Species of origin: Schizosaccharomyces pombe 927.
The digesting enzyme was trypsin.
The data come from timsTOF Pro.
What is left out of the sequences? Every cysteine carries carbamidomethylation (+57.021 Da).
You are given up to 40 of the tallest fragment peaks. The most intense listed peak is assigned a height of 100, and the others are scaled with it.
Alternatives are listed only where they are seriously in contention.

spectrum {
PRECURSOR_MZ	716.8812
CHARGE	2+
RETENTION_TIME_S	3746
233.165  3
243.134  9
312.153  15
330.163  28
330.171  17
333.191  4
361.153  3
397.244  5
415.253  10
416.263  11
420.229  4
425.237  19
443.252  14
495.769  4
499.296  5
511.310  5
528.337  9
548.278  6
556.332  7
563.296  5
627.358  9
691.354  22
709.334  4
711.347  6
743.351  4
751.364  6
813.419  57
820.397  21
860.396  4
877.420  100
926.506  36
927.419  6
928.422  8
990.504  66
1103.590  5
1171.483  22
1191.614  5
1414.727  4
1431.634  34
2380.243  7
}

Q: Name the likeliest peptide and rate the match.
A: LESILGEQM(+15.99)LQR
Estimated confidence: secure

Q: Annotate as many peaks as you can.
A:
* 243.134 = b2
* 312.153 = b3-H2O
* 330.163 = b3
* 415.253 = a4
* 416.263 = y3
* 425.237 = b4-H2O
* 443.252 = b4
* 499.296 = y4-CH4SO
* 528.337 = a5
* 556.332 = b5
* 563.296 = y4
* 627.358 = y5-CH4SO
* 691.354 = y5
* 813.419 = y7-CH4SO
* 820.397 = y6
* 860.396 = y7-NH3
* 877.420 = y7
* 926.506 = y8-CH4SO
* 990.504 = y8
* 1103.590 = y9
Likely interfering peptide: FIDESEYQSWK [z=2] - y2 333.191, y4 548.278, y5 711.347, y7 927.419, y9 1171.483